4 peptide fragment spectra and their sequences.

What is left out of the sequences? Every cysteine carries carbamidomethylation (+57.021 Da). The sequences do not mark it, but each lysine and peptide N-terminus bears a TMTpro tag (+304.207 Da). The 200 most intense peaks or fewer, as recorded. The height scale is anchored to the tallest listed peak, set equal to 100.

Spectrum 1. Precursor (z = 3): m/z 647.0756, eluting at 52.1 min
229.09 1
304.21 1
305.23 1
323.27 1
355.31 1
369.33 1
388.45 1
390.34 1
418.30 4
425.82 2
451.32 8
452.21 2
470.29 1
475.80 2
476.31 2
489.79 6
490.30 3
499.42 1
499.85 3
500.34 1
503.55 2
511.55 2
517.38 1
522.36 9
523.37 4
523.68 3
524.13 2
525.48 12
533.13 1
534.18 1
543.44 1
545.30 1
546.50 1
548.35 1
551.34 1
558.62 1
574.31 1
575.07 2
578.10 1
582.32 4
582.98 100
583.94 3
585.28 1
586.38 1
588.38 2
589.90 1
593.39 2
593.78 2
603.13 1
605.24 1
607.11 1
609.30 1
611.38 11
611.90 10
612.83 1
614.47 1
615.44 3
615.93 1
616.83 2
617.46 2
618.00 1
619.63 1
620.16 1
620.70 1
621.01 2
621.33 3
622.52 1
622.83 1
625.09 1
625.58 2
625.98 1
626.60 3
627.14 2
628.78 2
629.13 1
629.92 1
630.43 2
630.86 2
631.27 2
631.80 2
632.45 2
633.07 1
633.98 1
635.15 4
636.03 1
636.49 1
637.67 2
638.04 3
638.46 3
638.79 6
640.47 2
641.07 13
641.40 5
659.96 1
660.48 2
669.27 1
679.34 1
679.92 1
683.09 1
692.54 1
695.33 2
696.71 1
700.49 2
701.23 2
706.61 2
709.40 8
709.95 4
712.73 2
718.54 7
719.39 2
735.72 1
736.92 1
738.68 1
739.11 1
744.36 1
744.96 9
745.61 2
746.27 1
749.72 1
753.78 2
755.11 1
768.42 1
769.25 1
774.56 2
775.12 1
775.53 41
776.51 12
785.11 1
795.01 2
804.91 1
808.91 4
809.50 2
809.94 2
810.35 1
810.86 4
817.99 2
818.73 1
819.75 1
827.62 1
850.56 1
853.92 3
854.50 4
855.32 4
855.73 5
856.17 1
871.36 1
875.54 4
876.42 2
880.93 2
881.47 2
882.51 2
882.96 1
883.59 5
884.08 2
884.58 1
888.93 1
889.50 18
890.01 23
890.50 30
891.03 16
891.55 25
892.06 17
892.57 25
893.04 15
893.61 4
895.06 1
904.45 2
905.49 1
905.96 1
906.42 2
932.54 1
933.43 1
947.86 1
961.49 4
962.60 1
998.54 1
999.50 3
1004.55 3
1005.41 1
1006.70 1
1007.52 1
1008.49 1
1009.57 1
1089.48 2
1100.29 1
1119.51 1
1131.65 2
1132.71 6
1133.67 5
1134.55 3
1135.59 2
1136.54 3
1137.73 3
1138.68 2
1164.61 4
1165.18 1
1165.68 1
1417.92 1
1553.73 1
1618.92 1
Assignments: y1 at 451.32 | y1 iso1 at 452.21 | b3^2 at 489.79 | y2 at 522.36 | y2 iso1 at 523.37 | b4^2 at 525.48 | b5^2 at 582.98 | b6^2 at 611.38 | y3 at 621.33 | y3 iso1 at 622.52 | precursor-H2O^3 at 641.07 | b8^2 at 709.40 | y4 at 718.54 | y4 iso1 at 719.39 | b9^2 at 744.96 | y5 at 775.53 | y5 iso1 at 776.51 | y6 at 890.50 | y7 at 961.49 | y7 iso1 at 962.60 | b5 at 1164.61
Top hit: KLQAN[+0.9840]GPVAK
Match probability: 0.98
Formula: C69[13C]21H154N16[15N]6O23
Error: -1.8 ppm
Protein: Nucleolar and coiled-body phosphoprotein 1 (NOLC1, Q14978)
Residues: 67-76
Neutral mass: 1938.205 Da

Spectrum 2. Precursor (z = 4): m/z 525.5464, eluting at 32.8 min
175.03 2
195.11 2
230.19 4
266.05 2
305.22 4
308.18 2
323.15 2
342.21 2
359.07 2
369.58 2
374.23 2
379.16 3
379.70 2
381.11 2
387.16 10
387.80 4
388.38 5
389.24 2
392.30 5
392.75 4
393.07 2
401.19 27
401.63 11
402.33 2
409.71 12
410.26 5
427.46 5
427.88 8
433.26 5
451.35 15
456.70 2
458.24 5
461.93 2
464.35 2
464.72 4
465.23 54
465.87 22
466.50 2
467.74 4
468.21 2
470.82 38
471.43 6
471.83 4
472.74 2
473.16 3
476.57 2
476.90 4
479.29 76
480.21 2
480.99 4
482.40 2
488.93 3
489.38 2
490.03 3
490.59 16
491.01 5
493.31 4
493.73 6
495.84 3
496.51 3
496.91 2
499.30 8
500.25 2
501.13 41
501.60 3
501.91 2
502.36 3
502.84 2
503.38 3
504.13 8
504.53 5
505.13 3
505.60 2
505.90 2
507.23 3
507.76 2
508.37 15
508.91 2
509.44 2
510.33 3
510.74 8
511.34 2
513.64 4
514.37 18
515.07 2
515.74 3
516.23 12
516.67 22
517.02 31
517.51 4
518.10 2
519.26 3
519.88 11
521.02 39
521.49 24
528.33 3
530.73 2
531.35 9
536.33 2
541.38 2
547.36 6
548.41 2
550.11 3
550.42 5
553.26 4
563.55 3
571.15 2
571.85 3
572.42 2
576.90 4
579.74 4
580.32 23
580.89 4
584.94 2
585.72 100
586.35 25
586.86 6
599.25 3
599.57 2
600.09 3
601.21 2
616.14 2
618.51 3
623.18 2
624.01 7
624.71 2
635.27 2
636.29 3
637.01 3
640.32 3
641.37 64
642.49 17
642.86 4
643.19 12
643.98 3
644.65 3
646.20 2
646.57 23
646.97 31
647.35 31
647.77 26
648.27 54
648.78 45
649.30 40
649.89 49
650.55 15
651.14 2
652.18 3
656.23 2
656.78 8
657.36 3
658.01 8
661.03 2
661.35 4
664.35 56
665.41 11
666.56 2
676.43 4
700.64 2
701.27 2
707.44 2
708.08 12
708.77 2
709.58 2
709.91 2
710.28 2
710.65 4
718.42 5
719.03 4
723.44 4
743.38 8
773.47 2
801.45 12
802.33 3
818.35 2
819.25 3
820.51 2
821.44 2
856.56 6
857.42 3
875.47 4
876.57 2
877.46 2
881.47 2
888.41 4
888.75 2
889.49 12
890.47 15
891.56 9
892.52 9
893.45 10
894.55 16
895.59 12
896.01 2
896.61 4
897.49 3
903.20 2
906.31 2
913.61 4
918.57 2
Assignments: b5^2 at 401.19 | y1 at 451.35 | b6^2 at 465.23 | y3^2 at 470.82 | b2 at 479.29 | b2 iso1 at 480.21 | y2 at 508.37 | precursor-H2O^4 at 521.02 | b8^2 at 580.32 | y5^2 at 585.72 | b4-NH3 at 647.35 | y6^2 at 649.89 | b4 at 664.35 | b4 iso1 at 665.41 | b5 at 801.45 | b5 iso1 at 802.33
Top hit: SSGQHQN[+0.9840]DKGK
Match probability: 0.90
Formula: C70[13C]21H150N20[15N]6O29
Error: -1.1 ppm
Protein: Basigin (BSG, P35613)
Residues: 367-377
Neutral mass: 2098.156 Da

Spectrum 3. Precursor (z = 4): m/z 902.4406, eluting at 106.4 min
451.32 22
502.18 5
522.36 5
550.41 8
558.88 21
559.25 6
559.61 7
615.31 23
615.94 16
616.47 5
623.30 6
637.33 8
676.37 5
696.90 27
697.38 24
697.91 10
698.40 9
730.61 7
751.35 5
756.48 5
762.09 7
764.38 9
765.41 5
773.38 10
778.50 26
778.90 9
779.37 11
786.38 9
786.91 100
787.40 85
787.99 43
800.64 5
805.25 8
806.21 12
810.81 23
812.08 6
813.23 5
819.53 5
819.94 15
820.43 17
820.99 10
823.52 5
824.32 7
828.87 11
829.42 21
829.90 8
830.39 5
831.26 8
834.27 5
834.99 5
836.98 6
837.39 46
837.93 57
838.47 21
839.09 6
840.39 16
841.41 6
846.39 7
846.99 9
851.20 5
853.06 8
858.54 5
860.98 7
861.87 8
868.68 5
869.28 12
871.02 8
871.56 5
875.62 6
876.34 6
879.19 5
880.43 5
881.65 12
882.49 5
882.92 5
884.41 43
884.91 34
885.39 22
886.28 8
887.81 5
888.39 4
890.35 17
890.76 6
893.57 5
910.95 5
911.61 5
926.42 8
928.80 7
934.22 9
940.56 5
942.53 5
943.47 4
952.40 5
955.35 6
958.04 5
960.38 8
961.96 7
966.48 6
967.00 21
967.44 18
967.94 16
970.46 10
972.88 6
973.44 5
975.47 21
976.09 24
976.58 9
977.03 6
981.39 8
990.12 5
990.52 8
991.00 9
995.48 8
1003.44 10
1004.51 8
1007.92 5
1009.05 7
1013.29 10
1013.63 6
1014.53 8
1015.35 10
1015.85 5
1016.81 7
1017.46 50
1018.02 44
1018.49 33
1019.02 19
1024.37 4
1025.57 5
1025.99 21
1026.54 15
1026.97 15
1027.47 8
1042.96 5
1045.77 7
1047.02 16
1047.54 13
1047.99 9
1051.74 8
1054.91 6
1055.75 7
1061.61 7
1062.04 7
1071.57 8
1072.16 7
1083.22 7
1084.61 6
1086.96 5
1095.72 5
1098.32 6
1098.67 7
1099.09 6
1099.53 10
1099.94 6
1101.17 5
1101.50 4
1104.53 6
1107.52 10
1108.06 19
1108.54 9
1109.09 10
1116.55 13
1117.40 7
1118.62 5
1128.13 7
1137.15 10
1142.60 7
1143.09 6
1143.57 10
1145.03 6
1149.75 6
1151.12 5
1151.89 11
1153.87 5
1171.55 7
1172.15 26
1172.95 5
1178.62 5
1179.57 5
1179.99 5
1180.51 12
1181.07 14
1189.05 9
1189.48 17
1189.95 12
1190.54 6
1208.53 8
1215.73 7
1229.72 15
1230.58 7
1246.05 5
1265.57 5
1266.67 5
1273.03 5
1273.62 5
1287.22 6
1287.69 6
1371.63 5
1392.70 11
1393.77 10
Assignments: y10^2 at 786.91 | y11^2 at 837.39 | b4 at 840.39 | b4 iso1 at 841.41 | b11-H2O^2 at 884.41 | y13^2 or a5 at 975.47 | b5 at 1003.44 | b13^2 at 1017.46 | y14^2 at 1025.99 | y15^2 or b15-H2O^2 at 1107.52 | b6 or b15^2 at 1116.55 | b16^2 at 1181.07 | y16^2 at 1189.05 | b7 at 1229.72 | b7 iso1 at 1230.58 | b8 at 1392.70 | b8 iso1 at 1393.77
Top hit: DWSFYLLYYTEFTPTEKDEYACR with an M+1 precursor
Match probability: 0.90
Formula: C156[13C]14H239N31[15N]4O49S
Protein: Beta-2-microglobulin (B2M, P61769)
Residues: 79-101
Neutral mass: 3605.733 Da (M+1 peak)

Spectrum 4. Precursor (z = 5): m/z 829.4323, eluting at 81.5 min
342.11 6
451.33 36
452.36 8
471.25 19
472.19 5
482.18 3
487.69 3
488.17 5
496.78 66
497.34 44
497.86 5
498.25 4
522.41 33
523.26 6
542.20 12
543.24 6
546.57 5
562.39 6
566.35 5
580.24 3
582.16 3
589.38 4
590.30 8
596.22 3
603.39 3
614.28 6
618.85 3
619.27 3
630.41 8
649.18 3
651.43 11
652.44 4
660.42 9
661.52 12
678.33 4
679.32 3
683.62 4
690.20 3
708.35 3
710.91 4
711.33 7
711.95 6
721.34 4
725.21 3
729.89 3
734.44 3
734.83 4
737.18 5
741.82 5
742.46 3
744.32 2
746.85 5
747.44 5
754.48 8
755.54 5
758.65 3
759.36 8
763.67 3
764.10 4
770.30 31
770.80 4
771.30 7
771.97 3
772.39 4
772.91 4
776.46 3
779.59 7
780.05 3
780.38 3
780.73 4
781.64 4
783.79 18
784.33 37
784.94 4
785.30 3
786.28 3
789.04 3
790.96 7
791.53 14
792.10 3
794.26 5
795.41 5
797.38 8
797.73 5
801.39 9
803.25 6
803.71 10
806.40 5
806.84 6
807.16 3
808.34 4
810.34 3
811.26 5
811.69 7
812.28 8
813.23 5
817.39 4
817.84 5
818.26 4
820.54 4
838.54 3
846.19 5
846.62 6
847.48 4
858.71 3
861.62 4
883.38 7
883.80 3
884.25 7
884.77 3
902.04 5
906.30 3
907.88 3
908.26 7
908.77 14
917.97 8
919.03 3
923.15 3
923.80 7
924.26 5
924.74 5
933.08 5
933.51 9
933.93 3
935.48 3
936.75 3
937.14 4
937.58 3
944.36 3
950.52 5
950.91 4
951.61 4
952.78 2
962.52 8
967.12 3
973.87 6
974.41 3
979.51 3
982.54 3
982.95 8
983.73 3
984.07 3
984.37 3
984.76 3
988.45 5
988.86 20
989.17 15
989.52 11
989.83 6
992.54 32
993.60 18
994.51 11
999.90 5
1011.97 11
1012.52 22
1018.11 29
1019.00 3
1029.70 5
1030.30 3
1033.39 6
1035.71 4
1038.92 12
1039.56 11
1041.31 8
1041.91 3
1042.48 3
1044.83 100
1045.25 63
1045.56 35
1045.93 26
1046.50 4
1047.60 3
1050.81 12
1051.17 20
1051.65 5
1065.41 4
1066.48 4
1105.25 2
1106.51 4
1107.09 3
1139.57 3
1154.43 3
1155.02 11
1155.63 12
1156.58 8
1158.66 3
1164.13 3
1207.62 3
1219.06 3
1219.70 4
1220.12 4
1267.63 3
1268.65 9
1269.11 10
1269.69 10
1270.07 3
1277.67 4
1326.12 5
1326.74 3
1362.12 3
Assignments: y1 at 451.33 | y1 iso1 at 452.36 | y6^2 at 496.78 | b3^2 at 497.34 | y2 at 522.41 | y2 iso1 at 523.26 | y3 at 651.43 | y3 iso1 at 652.44 | y12^2 at 803.71 | y6 at 992.54 | b13^2 at 1041.31 | b15^2 at 1155.02 | b17^2 at 1269.11
Top hit: QKQEEESLGQVTDQVEVNAQNSVPDEEAK with an M+2 precursor
Match probability: 0.90
Formula: C156[13C]21H289N41[15N]6O65
Protein: Caldesmon (CALD1, Q05682)
Residues: 52-80
Neutral mass: 4142.125 Da (M+2 peak)

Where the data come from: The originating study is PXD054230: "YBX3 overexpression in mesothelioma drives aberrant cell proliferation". The biological material was derived from Homo sapiens. Conditions of this sample: material: cultured cells; mixed conditions: mesothelioma patient-derived cell lines 7T, 8T, 13T and healthy primary control cells. enzyme=trypsin. These are CID spectra acquired on Orbitrap Fusion Lumos. Fragment m/z values are accurate only to about 0.5.